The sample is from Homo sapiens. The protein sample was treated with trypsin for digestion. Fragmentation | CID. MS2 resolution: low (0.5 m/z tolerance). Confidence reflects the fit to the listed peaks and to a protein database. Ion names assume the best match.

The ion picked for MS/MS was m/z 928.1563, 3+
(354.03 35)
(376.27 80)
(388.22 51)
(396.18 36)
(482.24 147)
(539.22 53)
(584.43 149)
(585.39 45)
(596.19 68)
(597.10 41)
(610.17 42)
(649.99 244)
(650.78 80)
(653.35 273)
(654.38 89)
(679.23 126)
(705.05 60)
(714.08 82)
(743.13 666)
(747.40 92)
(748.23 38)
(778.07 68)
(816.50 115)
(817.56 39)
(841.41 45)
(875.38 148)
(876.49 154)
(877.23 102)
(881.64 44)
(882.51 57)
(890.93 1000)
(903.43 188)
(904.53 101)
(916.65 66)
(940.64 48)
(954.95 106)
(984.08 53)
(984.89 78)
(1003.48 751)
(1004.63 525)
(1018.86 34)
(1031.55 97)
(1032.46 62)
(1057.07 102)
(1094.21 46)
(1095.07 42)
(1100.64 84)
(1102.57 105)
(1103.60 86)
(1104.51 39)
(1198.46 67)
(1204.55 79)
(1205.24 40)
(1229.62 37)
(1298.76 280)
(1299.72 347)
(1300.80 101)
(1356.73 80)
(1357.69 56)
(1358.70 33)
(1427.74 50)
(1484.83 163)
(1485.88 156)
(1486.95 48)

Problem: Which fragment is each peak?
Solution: 376.27 y1 | 388.22 b2 | 539.22 y2 | 584.43 b4 | 585.39 b4 isotope | 596.19 y3 | 649.99 y10 2+ | 653.35 y4 | 654.38 y4 isotope | 679.23 b10 2+ | 714.08 y11 2+ | 743.13 b11 2+ | 747.40 b5 | 748.23 b5 isotope | 778.07 y12 2+ | 816.50 y5 | 817.56 y5 isotope | 875.38 b6 | 876.49 b14 2+ | 881.64 y14-H2O 2+ | 890.93 y14 2+ | 903.43 y6 | 904.53 y6 isotope | 940.64 b15 2+ | 954.95 y15 2+ | 984.08 b16 2+ | 1003.48 b7 | 1004.63 b7 isotope | 1018.86 y16 2+ | 1031.55 y7 | 1032.46 y7 isotope | 1094.21 b18 2+ | 1100.64 b8 | 1102.57 y8 | 1103.60 y8 isotope | 1198.46 y19 2+ | 1298.76 y10 | 1356.73 b10 | 1357.69 b10 isotope | 1484.83 b11 | 1485.88 b11 isotope

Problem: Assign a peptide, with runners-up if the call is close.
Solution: [TMT6plex]-SAPVYQQPQQQPVAQSYGGYK[TMT6plex] 0.99

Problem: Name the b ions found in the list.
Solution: b2, b4, b5, b6, b7, b8, b10, b11, b14, b15, b16 and b18.